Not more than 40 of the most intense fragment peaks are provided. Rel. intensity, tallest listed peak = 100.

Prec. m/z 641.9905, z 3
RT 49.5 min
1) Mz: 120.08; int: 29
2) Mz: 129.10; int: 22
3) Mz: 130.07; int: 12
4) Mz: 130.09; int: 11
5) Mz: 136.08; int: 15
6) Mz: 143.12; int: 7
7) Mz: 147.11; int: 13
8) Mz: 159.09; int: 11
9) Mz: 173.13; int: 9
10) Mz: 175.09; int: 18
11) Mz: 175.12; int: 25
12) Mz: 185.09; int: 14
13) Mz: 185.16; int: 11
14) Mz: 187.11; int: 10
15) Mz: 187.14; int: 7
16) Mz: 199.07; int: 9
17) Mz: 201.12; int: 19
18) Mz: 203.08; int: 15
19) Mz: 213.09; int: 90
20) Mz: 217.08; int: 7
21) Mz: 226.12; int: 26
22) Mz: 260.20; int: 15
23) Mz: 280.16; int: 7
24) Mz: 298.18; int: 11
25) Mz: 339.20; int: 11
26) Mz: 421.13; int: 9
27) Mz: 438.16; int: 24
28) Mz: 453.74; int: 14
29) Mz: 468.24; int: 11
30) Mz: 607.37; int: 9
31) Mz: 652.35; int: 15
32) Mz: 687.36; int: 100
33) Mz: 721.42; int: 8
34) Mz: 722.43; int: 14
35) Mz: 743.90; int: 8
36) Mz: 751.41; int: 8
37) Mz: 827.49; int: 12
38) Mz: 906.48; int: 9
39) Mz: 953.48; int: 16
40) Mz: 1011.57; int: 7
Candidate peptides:
* (pyro)-QNPDIPQLEPSDYLRR 0.90
PTMs: cyclisation to pyroglutamate on the N-terminus
Theoretical neutral mass: 1922.9486 Da
Bonds covered: 5 of 15
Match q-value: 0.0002
From protein: Peroxisomal bifunctional enzyme (Ehhadh, Q9DBM2)
Taxon: Mus musculus
Measured neutral mass: 1922.950 Da
Order taken from the database: Q1-D4, P6-E9, P10-D12, Y13-R15
Peak labels:
1) Mz: 120.08; int: 29; annotation: ?
2) Mz: 129.10; int: 22; annotation: ?
3) Mz: 130.07; int: 12; annotation: ?
4) Mz: 130.09; int: 11; annotation: ?
5) Mz: 136.08; int: 15; annotation: immonium Y
6) Mz: 143.12; int: 7; annotation: ?
7) Mz: 147.11; int: 13; annotation: ?
8) Mz: 159.09; int: 11; annotation: ?
9) Mz: 173.13; int: 9; annotation: ?
10) Mz: 175.09; int: 18; annotation: ?
11) Mz: 175.12; int: 25; annotation: y1
12) Mz: 185.09; int: 14; annotation: ?
13) Mz: 185.16; int: 11; annotation: ?
14) Mz: 187.11; int: 10; annotation: ?
15) Mz: 187.14; int: 7; annotation: ?
16) Mz: 199.07; int: 9; annotation: ?
17) Mz: 201.12; int: 19; annotation: ?
18) Mz: 203.08; int: 15; annotation: ?
19) Mz: 213.09; int: 90; annotation: ?
20) Mz: 217.08; int: 7; annotation: ?
21) Mz: 226.12; int: 26; annotation: ?
22) Mz: 260.20; int: 15; annotation: ?
23) Mz: 280.16; int: 7; annotation: ?
24) Mz: 298.18; int: 11; annotation: ?
25) Mz: 339.20; int: 11; annotation: internal IPQ
26) Mz: 421.13; int: 9; annotation: b4-NH3
27) Mz: 438.16; int: 24; annotation: b4
28) Mz: 453.74; int: 14; annotation: y7++
29) Mz: 468.24; int: 11; annotation: internal PQLE
30) Mz: 607.37; int: 9; annotation: y4
31) Mz: 652.35; int: 15; annotation: ?
32) Mz: 687.36; int: 100; annotation: y11++
33) Mz: 721.42; int: 8; annotation: ?
34) Mz: 722.43; int: 14; annotation: ?
35) Mz: 743.90; int: 8; annotation: y12++
36) Mz: 751.41; int: 8; annotation: ?
37) Mz: 827.49; int: 12; annotation: ?
38) Mz: 906.48; int: 9; annotation: y7
39) Mz: 953.48; int: 16; annotation: ?
40) Mz: 1011.57; int: 7; annotation: ?

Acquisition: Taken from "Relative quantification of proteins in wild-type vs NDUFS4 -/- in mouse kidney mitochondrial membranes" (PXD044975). Source species: Mus musculus. Recorded for this sample: material: kidney mitochondrial membranes; genotype: wild type; health: healthy; time: age 4-5 weeks. Proteins were proteolysed with trypsin. Acquisition: HCD on Q Exactive HF.